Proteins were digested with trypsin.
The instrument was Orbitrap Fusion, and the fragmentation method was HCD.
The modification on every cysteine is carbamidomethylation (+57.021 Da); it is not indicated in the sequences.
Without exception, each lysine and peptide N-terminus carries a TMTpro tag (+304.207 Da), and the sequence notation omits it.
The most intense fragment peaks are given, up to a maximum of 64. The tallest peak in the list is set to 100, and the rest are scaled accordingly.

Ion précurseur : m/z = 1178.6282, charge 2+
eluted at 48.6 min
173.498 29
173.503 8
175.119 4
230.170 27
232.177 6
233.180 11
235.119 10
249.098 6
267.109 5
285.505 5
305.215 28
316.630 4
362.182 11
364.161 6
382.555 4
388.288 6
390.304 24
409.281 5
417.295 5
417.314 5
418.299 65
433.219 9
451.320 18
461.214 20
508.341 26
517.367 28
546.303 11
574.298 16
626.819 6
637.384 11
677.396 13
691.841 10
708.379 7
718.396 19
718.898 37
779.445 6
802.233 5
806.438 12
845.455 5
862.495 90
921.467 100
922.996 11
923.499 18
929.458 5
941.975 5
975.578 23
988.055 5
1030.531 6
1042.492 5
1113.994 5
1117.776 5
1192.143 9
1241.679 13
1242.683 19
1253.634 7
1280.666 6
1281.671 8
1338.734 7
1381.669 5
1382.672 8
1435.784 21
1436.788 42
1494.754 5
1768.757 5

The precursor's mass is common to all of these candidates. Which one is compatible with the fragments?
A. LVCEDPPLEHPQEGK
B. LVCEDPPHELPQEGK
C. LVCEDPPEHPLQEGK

The answer is B. Matched b and y ions stand at 14 for A, 17 for B and 14 for C.

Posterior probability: 0.99
Explained peaks: 451.320 (y1) | 508.341 (y2) | 637.384 (y3) | 862.495 (y5) | 975.578 (y6) | 1241.679 (y8) | 1338.734 (y9) | 1435.784 (y10) | 718.396 (y10(2+)) | 418.299 (b1) | 517.367 (b2) | 677.396 (b3) | 806.438 (b4) | 921.467 (b5) | 626.819 (b8(2+)) | 1381.669 (b9) | 1494.754 (b10) | 390.304 (a1) | 235.119 (internal-PH) | 249.098 (internal-HE-18) | 267.109 (internal-HE) | 364.161 (internal-PHE) | 461.214 (internal-PPHE) | 574.298 (internal-PPHEL) | 305.215 (cleaved tag) | 1242.683 (y8+i) | 1382.672 (b9+i)